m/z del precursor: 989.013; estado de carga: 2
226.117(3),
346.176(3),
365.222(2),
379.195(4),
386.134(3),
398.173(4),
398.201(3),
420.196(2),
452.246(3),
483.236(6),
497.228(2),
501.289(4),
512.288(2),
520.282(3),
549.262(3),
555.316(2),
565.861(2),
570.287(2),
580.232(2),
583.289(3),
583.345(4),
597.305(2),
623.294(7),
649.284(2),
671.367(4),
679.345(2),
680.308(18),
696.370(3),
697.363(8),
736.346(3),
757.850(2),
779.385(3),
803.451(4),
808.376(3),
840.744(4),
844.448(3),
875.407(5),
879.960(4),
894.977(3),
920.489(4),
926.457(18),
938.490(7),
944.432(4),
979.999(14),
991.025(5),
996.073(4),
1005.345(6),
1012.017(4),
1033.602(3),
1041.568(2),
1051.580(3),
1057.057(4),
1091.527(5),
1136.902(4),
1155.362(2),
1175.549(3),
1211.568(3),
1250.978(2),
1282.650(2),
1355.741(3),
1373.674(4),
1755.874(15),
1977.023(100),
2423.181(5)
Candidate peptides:
1. TPGAAANLELIFVGPQHAGN (0.90)
Modifications: none | Molecular formula: C88H137N25O27 | Share of listed intensity explained: 53% | Cleavages seen: 9 of 19 | Taxon: Homo sapiens | Residues whose order the peaks leave open: T1-A5, A6-N7, E9-L10, P15-Q16, H17-N20
Annotation:
226.117(3) (PGA internal),
346.176(3) (?),
365.222(2) (?),
379.195(4) (?),
386.134(3) (?),
398.173(4) (y4),
398.201(3) (b5),
420.196(2) (?),
452.246(3) (?),
483.236(6) (?),
497.228(2) (?),
501.289(4) (?),
512.288(2) (?),
520.282(3) (?),
549.262(3) (?),
555.316(2) (?),
565.861(2) (?),
570.287(2) (?),
580.232(2) (?),
583.289(3) (b7),
583.345(4) (?),
597.305(2) (?),
623.294(7) (y6),
649.284(2) (?),
671.367(4) (?),
679.345(2) (b8-NH3),
680.308(18) (y7),
696.370(3) (b8),
697.363(8) (?),
736.346(3) (?),
757.850(2) (?),
779.385(3) (y8),
803.451(4) (?),
808.376(3) (b9-NH3),
840.744(4) (?),
844.448(3) (?),
875.407(5) (?),
879.960(4) (?),
894.977(3) (?),
920.489(4) (b10-H2O),
926.457(18) (y9),
938.490(7) (b10),
944.432(4) (?),
979.999(14) (prec-H2O^2),
991.025(5) (?),
996.073(4) (?),
1005.345(6) (?),
1012.017(4) (?),
1033.602(3) (?),
1041.568(2) (?),
1051.580(3) (b11),
1057.057(4) (?),
1091.527(5) (?),
1136.902(4) (?),
1155.362(2) (?),
1175.549(3) (?),
1211.568(3) (?),
1250.978(2) (?),
1282.650(2) (?),
1355.741(3) (?),
1373.674(4) (?),
1755.874(15) (?),
1977.023(100) (prec),
2423.181(5) (?)

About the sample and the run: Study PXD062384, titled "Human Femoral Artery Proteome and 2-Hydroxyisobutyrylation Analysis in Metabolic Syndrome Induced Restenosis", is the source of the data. Organism(s): Homo sapiens. Digestion enzyme: trypsin. Note that the instrument was timsTOF Pro. Fragments with a clear isotope pattern were recalculated as singly charged ions.